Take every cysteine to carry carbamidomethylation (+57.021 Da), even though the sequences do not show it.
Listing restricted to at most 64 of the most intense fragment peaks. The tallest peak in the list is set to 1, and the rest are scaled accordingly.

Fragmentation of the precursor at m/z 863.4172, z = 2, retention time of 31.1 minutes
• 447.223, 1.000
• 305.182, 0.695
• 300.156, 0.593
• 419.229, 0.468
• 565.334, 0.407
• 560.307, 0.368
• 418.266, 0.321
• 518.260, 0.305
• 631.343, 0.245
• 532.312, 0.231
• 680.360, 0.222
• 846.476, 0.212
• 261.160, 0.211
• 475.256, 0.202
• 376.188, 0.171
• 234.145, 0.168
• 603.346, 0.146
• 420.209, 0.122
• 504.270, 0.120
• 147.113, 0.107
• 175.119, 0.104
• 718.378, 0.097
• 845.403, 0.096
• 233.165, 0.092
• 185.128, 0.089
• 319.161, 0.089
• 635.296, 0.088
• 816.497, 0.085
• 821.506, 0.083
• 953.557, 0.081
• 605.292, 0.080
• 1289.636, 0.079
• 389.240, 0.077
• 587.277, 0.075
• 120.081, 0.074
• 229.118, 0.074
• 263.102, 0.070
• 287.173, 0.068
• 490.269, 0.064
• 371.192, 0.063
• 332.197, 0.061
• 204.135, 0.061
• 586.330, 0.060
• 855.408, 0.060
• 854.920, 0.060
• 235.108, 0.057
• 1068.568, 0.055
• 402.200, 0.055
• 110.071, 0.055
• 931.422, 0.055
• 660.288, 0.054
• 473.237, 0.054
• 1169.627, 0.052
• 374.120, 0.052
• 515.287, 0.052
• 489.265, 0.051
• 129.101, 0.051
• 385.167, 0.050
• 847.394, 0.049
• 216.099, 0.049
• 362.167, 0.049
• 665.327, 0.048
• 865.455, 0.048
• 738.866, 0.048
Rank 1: GQNHSDDFVQVNPLR
Reliability: tentative, 60%
Lower-ranked matches: SPKNGCARYCNATVK [doubtful, 5%]
The fragments do not clearly separate these candidates.
Measured neutral mass: 1724.820 Da
Peak annotations, assuming the first:
mz,ion
175.119,y1
1289.636,y11
854.920,parent-NH3++
110.071,imm H
120.081,imm F

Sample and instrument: The material is from Bos taurus. The sample: strain: Holstein; material: rumen epithelium. Digestion of the proteins employed trypsin. Fragmentation: HCD; instrument: Q Exactive HF.